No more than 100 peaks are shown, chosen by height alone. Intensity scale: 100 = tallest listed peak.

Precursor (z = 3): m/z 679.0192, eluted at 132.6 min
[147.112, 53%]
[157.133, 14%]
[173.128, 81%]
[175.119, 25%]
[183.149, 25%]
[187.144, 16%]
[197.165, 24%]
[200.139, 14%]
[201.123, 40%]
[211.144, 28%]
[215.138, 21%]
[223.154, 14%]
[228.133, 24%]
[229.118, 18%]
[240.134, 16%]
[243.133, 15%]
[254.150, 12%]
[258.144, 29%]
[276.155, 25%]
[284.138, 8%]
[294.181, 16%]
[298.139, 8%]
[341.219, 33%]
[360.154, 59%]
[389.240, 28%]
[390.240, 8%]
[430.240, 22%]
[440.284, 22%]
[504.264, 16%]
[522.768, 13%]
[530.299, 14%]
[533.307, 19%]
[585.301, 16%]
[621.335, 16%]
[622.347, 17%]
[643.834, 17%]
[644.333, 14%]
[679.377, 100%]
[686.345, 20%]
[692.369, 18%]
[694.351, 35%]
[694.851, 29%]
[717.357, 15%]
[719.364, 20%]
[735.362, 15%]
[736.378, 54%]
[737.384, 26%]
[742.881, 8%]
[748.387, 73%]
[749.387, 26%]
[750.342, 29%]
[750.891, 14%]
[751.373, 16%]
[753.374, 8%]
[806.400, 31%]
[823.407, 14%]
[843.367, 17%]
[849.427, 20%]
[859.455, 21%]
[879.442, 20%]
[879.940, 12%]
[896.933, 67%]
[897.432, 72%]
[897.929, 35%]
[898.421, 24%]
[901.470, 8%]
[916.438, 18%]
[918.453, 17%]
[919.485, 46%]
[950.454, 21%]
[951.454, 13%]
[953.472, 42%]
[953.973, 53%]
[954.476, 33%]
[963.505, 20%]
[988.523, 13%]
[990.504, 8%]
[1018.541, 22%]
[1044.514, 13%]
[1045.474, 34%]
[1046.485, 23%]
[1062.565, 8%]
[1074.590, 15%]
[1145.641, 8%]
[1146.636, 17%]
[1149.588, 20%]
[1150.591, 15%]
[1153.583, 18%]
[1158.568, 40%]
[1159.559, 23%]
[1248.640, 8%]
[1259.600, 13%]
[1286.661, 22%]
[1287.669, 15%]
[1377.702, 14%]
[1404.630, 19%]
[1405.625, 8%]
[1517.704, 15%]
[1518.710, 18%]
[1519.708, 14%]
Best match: SLENTIEVAKEEAFLADR
Estimated probability: 0.90
Mods: none; Elemental formula: C88H143N23O32; Monoisotopic mass: 2034.0269 Da; Backbone bonds with an ion: 8 of 17; Residues whose order the peaks leave open: S1-L2, E3-I6, A9-K10, F14-D17
What each peak is: 173.128: a2; 175.119: y1; 201.123: b2; 621.335: y5; 692.369: y6; 950.454: y8; 951.454: y8 M+1; 1149.588: y10; 1150.591: y10 M+1; 1248.640: y11; 1377.702: y12
Likely interfering peptide: KLTC(mmts)RPGLELEPFDLEK [z=3] - 147.112: y1; 276.155: y2; 389.240: y3; 504.264: y4; 748.387: y6; 1286.661: b11

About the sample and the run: Biological source: Saccharomyces cerevisiae. Conditions of this sample: material: whole cell lysate, affinity pulldown eluate; medium: YPD; time: mid-exponential phase. Cleavage enzyme: trypsin. Note that the instrument was Q Exactive.